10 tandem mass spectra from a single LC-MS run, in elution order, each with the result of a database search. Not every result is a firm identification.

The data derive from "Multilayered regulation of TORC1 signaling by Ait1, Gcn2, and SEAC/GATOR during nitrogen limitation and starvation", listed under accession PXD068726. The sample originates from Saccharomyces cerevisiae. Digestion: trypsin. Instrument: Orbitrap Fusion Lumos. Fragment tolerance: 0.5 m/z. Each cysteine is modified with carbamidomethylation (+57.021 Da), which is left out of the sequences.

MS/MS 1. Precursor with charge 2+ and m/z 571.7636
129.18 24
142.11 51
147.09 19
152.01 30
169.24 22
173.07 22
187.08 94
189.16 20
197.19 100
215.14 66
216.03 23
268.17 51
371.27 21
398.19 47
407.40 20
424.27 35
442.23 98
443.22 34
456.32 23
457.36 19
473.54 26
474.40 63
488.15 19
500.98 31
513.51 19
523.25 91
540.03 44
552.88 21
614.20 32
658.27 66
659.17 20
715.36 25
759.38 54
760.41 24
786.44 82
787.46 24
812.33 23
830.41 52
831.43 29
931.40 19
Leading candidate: LTATSEPTS(ph)R - likely; LTATSEPT(ph)SR - long shot
Marked peaks (first sequence):
129.18 24 ?
142.11 51 ?
147.09 19 ?
152.01 30 ?
169.24 22 ?
173.07 22 ?
187.08 94 a2
189.16 20 ?
197.19 100 b2-H2O
215.14 66 b2
216.03 23 ?
268.17 51 b3-H2O
371.27 21 ?
398.19 47 ?
407.40 20 ?
424.27 35 ?
442.23 98 y4-H3PO4
443.22 34 ?
456.32 23 b5-H2O
457.36 19 ?
473.54 26 ?
474.40 63 b5
488.15 19 ?
500.98 31 ?
513.51 19 ?
523.25 91 precursor-H3PO4 2+
540.03 44 y4
552.88 21 ?
614.20 32 ?
658.27 66 y6-H3PO4
659.17 20 y6-H3PO4 M+1
715.36 25 ?
759.38 54 y7-H3PO4
760.41 24 y7-H3PO4 M+1
786.44 82 ?
787.46 24 ?
812.33 23 ?
830.41 52 y8-H3PO4
831.43 29 y8-H3PO4 M+1
931.40 19 y9-H3PO4

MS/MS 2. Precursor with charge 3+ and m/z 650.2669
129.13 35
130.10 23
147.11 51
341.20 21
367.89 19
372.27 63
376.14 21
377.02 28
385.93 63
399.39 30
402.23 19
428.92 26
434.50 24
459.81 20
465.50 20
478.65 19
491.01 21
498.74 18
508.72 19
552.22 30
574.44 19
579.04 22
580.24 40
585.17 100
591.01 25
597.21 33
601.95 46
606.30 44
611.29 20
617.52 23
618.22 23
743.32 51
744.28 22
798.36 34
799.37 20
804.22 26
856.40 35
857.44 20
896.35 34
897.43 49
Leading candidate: RT(ph)SSTDS(ph)VVIHDDNDK - toss-up; RTSS(ph)TDS(ph)VVIHDDNDK - long shot; RTS(ph)STDS(ph)VVIHDDNDK - long shot; RT(ph)SST(ph)DSVVIHDDNDK - long shot
Marked peaks (first sequence):
129.13 35 a1 or y1-H2O
130.10 23 ?
147.11 51 y1
341.20 21 ?
367.89 19 ?
372.27 63 y6 2+
376.14 21 y3
377.02 28 ?
385.93 63 ?
399.39 30 b7-H3PO4 2+
402.23 19 ?
428.92 26 y7 2+
434.50 24 ?
459.81 20 ?
465.50 20 ?
478.65 19 y8 2+
491.01 21 y4
498.74 18 ?
508.72 19 ?
552.22 30 ?
574.44 19 ?
579.04 22 ?
580.24 40 ?
585.17 100 ?
591.01 25 ?
597.21 33 ?
601.95 46 b15 3+
606.30 44 y5
611.29 20 y10 2+
617.52 23 ?
618.22 23 ?
743.32 51 y6
744.28 22 y6 M+1
798.36 34 ?
799.37 20 ?
804.22 26 ?
856.40 35 y7
857.44 20 y7 M+1
896.35 34 b8-H3PO4 or y15 2+
897.43 49 ?

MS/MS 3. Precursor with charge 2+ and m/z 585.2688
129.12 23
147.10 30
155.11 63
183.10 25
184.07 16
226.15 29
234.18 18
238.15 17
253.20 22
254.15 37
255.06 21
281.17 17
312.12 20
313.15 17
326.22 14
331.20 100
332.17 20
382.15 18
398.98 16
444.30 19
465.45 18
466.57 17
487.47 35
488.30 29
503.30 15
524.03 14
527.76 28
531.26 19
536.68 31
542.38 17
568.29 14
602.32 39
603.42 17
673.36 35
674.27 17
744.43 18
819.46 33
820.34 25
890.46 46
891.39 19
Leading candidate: SGS(ph)NAAASLPSK - toss-up; S(ph)GSNAAASLPSK - toss-up
Marked peaks (first sequence):
129.12 23 y1-H2O
147.10 30 y1
155.11 63 ?
183.10 25 ?
184.07 16 ?
226.15 29 ?
234.18 18 y2
238.15 17 ?
253.20 22 ?
254.15 37 ?
255.06 21 ?
281.17 17 ?
312.12 20 b3
313.15 17 ?
326.22 14 ?
331.20 100 y3
332.17 20 ?
382.15 18 ?
398.98 16 ?
444.30 19 y4
465.45 18 ?
466.57 17 ?
487.47 35 ?
488.30 29 ?
503.30 15 ?
524.03 14 ?
527.76 28 ?
531.26 19 y5
536.68 31 precursor-H3PO4 2+
542.38 17 ?
568.29 14 b6
602.32 39 y6
603.42 17 y6 M+1
673.36 35 y7
674.27 17 y7 M+1
744.43 18 y8
819.46 33 ?
820.34 25 ?
890.46 46 ?
891.39 19 ?

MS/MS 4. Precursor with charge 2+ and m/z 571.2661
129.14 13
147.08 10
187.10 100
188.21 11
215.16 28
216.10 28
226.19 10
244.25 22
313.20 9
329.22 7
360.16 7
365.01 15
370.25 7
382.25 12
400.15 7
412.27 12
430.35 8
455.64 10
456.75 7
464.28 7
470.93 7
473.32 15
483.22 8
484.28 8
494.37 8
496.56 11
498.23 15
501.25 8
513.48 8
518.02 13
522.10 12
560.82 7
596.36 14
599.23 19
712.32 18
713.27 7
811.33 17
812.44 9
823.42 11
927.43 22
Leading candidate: DVSQITSS(ph)PK - very likely; DVSQITS(ph)SPK - long shot
PTMs: phosphorylation on S8
Formula: C44H77N12O21P
Calculated mass: 1140.5064 Da
Marked peaks (first sequence):
129.14 13 y1-H2O
147.08 10 y1
187.10 100 a2
188.21 11 ?
215.16 28 b2
216.10 28 ?
226.19 10 y2-H2O
244.25 22 y2
313.20 9 y3-H3PO4
329.22 7 ?
360.16 7 ?
365.01 15 ?
370.25 7 ?
382.25 12 ?
400.15 7 y4-H3PO4
412.27 12 b4-H2O
430.35 8 b4
455.64 10 ?
456.75 7 ?
464.28 7 y8 2+
470.93 7 ?
473.32 15 ?
483.22 8 ?
484.28 8 ?
494.37 8 ?
496.56 11 ?
498.23 15 y4
501.25 8 y5-H3PO4
513.48 8 ?
518.02 13 ?
522.10 12 ?
560.82 7 ?
596.36 14 ?
599.23 19 y5
712.32 18 y6
713.27 7 ?
811.33 17 ?
812.44 9 ?
823.42 11 y7-NH3
927.43 22 y8

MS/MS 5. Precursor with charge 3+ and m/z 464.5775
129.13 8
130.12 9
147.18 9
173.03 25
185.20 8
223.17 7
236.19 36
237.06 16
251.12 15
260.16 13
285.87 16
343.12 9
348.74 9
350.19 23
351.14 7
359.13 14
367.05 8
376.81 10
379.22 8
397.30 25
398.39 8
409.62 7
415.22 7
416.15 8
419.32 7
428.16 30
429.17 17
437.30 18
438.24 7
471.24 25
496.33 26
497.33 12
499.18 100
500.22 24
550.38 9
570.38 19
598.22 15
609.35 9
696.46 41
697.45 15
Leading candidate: RSDS(ph)AVSIVHLK - very likely; RS(ph)DSAVSIVHLK - long shot
PTMs: phosphorylation on S4
Formula: C56H99N18O21P
Calculated mass: 1390.6970 Da
Marked peaks (first sequence):
129.13 8 a1 or y1-H2O
130.12 9 y1-NH3
147.18 9 y1
173.03 25 ?
185.20 8 ?
223.17 7 ?
236.19 36 ?
237.06 16 ?
251.12 15 ?
260.16 13 y2
285.87 16 ?
343.12 9 b7-H3PO4 2+
348.74 9 y6 2+ or b6 2+
350.19 23 ?
351.14 7 ?
359.13 14 b3
367.05 8 ?
376.81 10 ?
379.22 8 y3-H2O
397.30 25 y3
398.39 8 ?
409.62 7 ?
415.22 7 ?
416.15 8 ?
419.32 7 ?
428.16 30 b4-H3PO4
429.17 17 ?
437.30 18 ?
438.24 7 ?
471.24 25 ?
496.33 26 y4
497.33 12 y4 M+1
499.18 100 b5-H3PO4
500.22 24 b5-H3PO4 M+1
550.38 9 ?
570.38 19 ?
598.22 15 ?
609.35 9 y5
696.46 41 y6
697.45 15 y6 M+1

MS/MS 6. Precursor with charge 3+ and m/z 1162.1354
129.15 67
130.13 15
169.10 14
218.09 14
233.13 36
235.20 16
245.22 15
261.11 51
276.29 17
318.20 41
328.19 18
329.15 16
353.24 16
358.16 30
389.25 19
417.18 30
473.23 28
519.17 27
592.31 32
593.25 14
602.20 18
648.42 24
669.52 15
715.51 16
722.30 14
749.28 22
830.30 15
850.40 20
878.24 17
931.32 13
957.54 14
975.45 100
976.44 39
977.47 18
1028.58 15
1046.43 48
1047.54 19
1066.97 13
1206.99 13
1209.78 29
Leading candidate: GGKDDEIDEEDDS(ph)EEAKADFYAPETEGDEAK - very likely
PTMs: phosphorylation on S13
Formula: C140H207N34O68P
Calculated mass: 3483.3523 Da
Marked peaks:
129.15 67 y1-H2O
130.13 15 ?
169.10 14 ?
218.09 14 y2
233.13 36 ?
235.20 16 ?
245.22 15 ?
261.11 51 ?
276.29 17 ?
318.20 41 ?
328.19 18 ?
329.15 16 ?
353.24 16 ?
358.16 30 b4
389.25 19 ?
417.18 30 ?
473.23 28 b5
519.17 27 y5
592.31 32 ?
593.25 14 ?
602.20 18 b6
648.42 24 b17 3+ or y6
669.52 15 ?
715.51 16 ?
722.30 14 ?
749.28 22 y7
830.30 15 b8
850.40 20 ?
878.24 17 y8
931.32 13 ?
957.54 14 ?
975.45 100 y9
976.44 39 y9 M+1
977.47 18 ?
1028.58 15 ?
1046.43 48 y10
1047.54 19 y10 M+1
1066.97 13 ?
1206.99 13 ?
1209.78 29 ?

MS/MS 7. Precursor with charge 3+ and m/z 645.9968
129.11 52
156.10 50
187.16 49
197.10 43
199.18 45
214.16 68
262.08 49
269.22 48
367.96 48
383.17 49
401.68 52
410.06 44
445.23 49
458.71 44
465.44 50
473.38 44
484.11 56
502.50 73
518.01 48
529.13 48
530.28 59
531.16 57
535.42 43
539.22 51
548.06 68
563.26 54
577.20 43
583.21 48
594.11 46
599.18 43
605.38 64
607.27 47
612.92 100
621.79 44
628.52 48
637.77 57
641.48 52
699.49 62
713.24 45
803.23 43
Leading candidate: VSQVVTS(ph)PIGEFQSIKH - likely; VSQVVT(ph)SPIGEFQSIKH - long shot; VSQVVTSPIGEFQS(ph)IKH - long shot; VS(ph)QVVTSPIGEFQSIKH - long shot
Marked peaks (first sequence):
129.11 52 ?
156.10 50 y1
187.16 49 b2
197.10 43 ?
199.18 45 ?
214.16 68 ?
262.08 49 ?
269.22 48 ?
367.96 48 ?
383.17 49 ?
401.68 52 ?
410.06 44 ?
445.23 49 ?
458.71 44 ?
465.44 50 ?
473.38 44 y8 2+
484.11 56 y4
502.50 73 ?
518.01 48 ?
529.13 48 ?
530.28 59 y9 2+
531.16 57 ?
535.42 43 ?
539.22 51 ?
548.06 68 ?
563.26 54 ?
577.20 43 ?
583.21 48 ?
594.11 46 ?
599.18 43 ?
605.38 64 ?
607.27 47 ?
612.92 100 ?
621.79 44 ?
628.52 48 ?
637.77 57 ?
641.48 52 ?
699.49 62 ?
713.24 45 ?
803.23 43 ?

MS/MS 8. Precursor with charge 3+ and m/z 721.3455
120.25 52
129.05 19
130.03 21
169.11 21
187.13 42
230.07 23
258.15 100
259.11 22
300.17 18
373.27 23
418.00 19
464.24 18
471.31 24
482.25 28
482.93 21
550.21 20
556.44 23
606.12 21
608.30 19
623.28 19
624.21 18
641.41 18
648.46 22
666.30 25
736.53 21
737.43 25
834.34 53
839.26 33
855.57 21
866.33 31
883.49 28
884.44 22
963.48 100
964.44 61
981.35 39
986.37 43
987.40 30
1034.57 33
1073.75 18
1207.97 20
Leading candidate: SRALGT(ph)PAFFAPELCSTEK - very likely; S(ph)RALGTPAFFAPELCSTEK - long shot
PTMs: phosphorylation on T6
Formula: C92H145N24O32PS
Calculated mass: 2160.9915 Da
Marked peaks (first sequence):
120.25 52 imm. F
129.05 19 y1-H2O
130.03 21 y1-NH3
169.11 21 ?
187.13 42 ?
230.07 23 ?
258.15 100 y2-H2O
259.11 22 ?
300.17 18 ?
373.27 23 ?
418.00 19 b8 2+
464.24 18 y4
471.31 24 ?
482.25 28 y8 2+ or b9-H2O 2+
482.93 21 ?
550.21 20 ?
556.44 23 ?
606.12 21 y5-H2O
608.30 19 ?
623.28 19 ?
624.21 18 ?
641.41 18 ?
648.46 22 ?
666.30 25 b6
736.53 21 b8-H3PO4
737.43 25 y6
834.34 53 b8
839.26 33 y14 2+
855.57 21 ?
866.33 31 y7
883.49 28 b9-H3PO4
884.44 22 ?
963.48 100 y8
964.44 61 y8 M+1
981.35 39 b9
986.37 43 ?
987.40 30 ?
1034.57 33 y9
1073.75 18 ?
1207.97 20 ?

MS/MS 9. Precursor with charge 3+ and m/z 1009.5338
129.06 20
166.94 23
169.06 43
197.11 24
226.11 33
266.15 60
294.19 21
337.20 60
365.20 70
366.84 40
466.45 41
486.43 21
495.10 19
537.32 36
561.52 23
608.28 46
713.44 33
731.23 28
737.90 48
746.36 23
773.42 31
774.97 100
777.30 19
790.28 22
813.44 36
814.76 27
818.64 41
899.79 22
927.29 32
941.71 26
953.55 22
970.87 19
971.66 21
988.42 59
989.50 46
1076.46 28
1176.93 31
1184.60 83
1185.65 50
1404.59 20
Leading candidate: APPVTAAPLPSVT(ph)PVPPAVPVPQANTSNEK - likely; APPVTAAPLPS(ph)VTPVPPAVPVPQANTSNEK - long shot
Marked peaks (first sequence):
129.06 20 y1-H2O
166.94 23 ?
169.06 43 b2
197.11 24 ?
226.11 33 ?
266.15 60 b3
294.19 21 ?
337.20 60 a4
365.20 70 b4
366.84 40 ?
466.45 41 ?
486.43 21 ?
495.10 19 y9 2+
537.32 36 b6
561.52 23 ?
608.28 46 b7
713.44 33 ?
731.23 28 ?
737.90 48 ?
746.36 23 y7-NH3
773.42 31 ?
774.97 100 y15 2+
777.30 19 ?
790.28 22 ?
813.44 36 ?
814.76 27 ?
818.64 41 ?
899.79 22 ?
927.29 32 ?
941.71 26 ?
953.55 22 ?
970.87 19 b20 2+ or b21-H3PO4 2+
971.66 21 ?
988.42 59 y9
989.50 46 y9 M+1
1076.46 28 ?
1176.93 31 ?
1184.60 83 y11
1185.65 50 y11 M+1
1404.59 20 ?

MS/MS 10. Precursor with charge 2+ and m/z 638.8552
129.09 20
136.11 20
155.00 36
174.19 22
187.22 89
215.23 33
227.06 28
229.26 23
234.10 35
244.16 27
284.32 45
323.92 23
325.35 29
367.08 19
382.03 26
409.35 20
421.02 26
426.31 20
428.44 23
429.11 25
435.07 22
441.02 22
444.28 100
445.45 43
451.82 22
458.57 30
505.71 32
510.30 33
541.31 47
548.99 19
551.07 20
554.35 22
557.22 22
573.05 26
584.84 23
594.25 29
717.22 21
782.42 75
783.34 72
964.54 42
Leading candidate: TIS(ph)LPQLPLSK - very likely
PTMs: phosphorylation on S3
Formula: C55H98N13O19P
Calculated mass: 1275.6840 Da
Marked peaks:
129.09 20 y1-H2O
136.11 20 ?
155.00 36 ?
174.19 22 ?
187.22 89 a2
215.23 33 b2
227.06 28 ?
229.26 23 ?
234.10 35 y2
244.16 27 ?
284.32 45 ?
323.92 23 ?
325.35 29 ?
367.08 19 ?
382.03 26 b3
409.35 20 ?
421.02 26 ?
426.31 20 y4-H2O
428.44 23 ?
429.11 25 ?
435.07 22 ?
441.02 22 ?
444.28 100 y4
445.45 43 ?
451.82 22 ?
458.57 30 ?
505.71 32 ?
510.30 33 ?
541.31 47 ?
548.99 19 ?
551.07 20 ?
554.35 22 ?
557.22 22 y5
573.05 26 ?
584.84 23 ?
594.25 29 ?
717.22 21 ?
782.42 75 y7
783.34 72 ?
964.54 42 y9-H3PO4